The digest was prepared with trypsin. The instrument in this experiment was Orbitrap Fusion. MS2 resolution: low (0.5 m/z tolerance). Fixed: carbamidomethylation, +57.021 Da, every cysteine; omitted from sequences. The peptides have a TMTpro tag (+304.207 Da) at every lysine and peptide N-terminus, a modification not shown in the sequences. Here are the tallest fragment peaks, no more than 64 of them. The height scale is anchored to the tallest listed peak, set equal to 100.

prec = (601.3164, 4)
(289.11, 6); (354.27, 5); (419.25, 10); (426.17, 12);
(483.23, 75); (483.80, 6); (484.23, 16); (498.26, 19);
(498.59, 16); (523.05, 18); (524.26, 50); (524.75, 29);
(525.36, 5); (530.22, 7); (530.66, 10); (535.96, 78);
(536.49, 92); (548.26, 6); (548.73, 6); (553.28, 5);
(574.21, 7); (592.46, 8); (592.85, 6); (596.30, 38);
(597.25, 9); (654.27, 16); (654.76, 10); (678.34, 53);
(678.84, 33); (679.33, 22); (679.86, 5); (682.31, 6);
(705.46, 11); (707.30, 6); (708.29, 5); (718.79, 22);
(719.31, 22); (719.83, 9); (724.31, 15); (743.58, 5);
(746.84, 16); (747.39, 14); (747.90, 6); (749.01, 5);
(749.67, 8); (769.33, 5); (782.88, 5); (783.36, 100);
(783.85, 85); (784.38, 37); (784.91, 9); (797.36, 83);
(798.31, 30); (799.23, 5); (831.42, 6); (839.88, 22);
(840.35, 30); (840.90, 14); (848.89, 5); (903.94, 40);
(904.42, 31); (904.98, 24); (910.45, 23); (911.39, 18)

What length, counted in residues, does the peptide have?
It contains 17 residues.

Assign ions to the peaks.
{"y2": 289.11, "y7²⁺": 419.25, "y3": 426.17, "y4": 483.23, "y8²⁺": 483.80, "b6²⁺": 524.26, "y13³⁺": 535.96, "y9²⁺": 548.26, "b2": 553.28, "y5": 596.30, "y5 iso1": 597.25, "b8²⁺": 654.76, "y11²⁺": 678.34, "b3": 682.31, "b15³⁺": 705.46, "y6-NH3": 707.30, "b9²⁺": 719.31, "y6": 724.31, "y12²⁺": 746.84, "b10²⁺": 783.36, "b4": 797.36, "b4 iso1": 798.31, "b11²⁺": 840.35, "b12²⁺": 903.94, "b5": 910.45}

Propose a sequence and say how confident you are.
1. TFEDLHFLEELQLGHNR	0.99

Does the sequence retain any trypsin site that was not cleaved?
There are none.

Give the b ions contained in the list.
b2, b3, b4, b5, b6, b8, b9, b10, b11, b12 and b15.

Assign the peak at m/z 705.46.
That's b15³⁺ at m/z 705.46, in other words the first 15 residues (TFEDLHFLEELQLGH), charge 3+.